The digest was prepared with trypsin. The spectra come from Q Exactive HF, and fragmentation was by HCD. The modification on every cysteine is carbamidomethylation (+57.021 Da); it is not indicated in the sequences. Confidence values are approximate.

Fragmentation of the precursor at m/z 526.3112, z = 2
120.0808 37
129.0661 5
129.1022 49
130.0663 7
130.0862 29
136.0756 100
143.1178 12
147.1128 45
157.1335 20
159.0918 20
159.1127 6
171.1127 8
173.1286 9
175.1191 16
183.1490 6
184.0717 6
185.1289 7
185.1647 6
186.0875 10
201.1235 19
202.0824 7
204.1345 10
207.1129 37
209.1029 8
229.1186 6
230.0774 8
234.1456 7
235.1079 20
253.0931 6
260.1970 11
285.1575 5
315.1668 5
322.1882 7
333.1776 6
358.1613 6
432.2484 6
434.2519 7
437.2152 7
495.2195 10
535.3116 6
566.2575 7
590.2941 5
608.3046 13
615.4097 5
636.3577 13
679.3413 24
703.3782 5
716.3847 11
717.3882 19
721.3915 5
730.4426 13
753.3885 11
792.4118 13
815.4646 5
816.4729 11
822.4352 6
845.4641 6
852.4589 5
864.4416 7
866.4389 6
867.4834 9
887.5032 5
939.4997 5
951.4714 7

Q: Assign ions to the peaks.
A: 129.1022 -> y1-H2O, 130.0862 -> y1-NH3, 147.1128 -> y1, 157.1335 -> a2, 185.1289 -> b2, 260.1970 -> y2, 322.1882 -> b3, 358.1613 -> internal-DLE, 434.2519 -> y7^2, 437.2152 -> b4, 495.2195 -> internal-HDLE, 615.4097 -> y5, 679.3413 -> b6, 730.4426 -> y6, 887.5032 -> b8-H2O

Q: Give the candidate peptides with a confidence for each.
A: IAHDLEIIK
P(correct): 0.99